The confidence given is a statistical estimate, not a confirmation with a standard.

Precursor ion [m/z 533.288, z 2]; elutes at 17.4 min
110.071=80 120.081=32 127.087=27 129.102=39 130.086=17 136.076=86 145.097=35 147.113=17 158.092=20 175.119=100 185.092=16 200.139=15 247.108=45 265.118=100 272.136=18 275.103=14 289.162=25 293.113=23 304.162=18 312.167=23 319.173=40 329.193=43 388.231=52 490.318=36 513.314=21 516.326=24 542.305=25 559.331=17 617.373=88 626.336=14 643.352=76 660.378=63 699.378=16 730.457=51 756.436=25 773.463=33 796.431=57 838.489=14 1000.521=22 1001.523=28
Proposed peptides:
1. EYITK[Carbamyl]VNR - highly likely, 90%
Modifications: carbamylation on K5; Formula: C46H76N14O15; Calculated mass: 1064.5615 Da; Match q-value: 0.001; Order taken from the database: E1-Y2
Fragment assignments:
y1: 175.119
a2: 265.118
Y immonium: 136.076
y5-NH3: 643.352
y5: 660.378
y3: 388.231
y6: 773.463
y6-NH3: 756.436
y4-NH3: 542.305
y2: 289.162
b2: 293.113
y1-NH3: 158.092
y2-NH3: 272.136
y4: 559.331
b2-H2O: 275.103

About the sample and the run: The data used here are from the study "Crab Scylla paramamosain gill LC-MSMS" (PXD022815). The sample originates from Scylla paramamosain. The peptides come from proteins digested with trypsin. Run on Orbitrap Fusion Lumos, fragmented with HCD.